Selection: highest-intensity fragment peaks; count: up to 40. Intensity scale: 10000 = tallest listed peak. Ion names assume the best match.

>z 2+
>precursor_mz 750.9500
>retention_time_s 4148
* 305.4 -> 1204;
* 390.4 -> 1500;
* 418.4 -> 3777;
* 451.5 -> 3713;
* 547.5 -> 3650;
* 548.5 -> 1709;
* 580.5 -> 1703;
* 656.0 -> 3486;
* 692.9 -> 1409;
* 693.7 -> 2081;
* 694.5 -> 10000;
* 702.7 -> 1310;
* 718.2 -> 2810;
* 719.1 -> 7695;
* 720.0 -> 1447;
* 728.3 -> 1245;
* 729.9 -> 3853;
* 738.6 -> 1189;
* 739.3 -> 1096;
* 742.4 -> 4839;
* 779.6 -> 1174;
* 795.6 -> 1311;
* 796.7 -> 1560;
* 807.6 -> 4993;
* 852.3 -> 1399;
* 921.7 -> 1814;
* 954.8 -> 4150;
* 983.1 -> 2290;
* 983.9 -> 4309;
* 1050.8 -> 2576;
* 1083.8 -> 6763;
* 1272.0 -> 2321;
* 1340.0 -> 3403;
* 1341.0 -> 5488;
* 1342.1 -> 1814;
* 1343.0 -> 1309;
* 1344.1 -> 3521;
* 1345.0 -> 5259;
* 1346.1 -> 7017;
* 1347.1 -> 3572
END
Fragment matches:
451.5 → y1 +K(+304.21)
580.5 → y2 +E
807.6 → y4 +IN
954.8 → y5 +F
1083.8 → y6 +E
418.4 → b1 +(+304.21)-I
547.5 → b2 +E
921.7 → b5 +FIN
1050.8 → b6 +E
390.4 → a1
694.5 → y3 or b3
742.4 → prec-H2O 2+
548.5 → b2 isotope
Hits: {"(+304.21)-IEFINEK(+304.21)": 0.99}
Calculated monoisotopic mass: 1499.8845 Da; Mass error: +0.6 ppm; Share of listed intensity explained: 41%; Bonds covered: 5 of 6; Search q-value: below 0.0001; Neutral mass: 1499.885 Da

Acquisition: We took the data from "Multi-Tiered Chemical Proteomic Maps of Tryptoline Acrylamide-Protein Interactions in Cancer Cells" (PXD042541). Derived from Homo sapiens. The sample: strain: Ramos; material: cells. The proteins were cleaved with trypsin. MS/MS fragmentation: CID. Expect fragment mass errors of up to 0.5 m/z.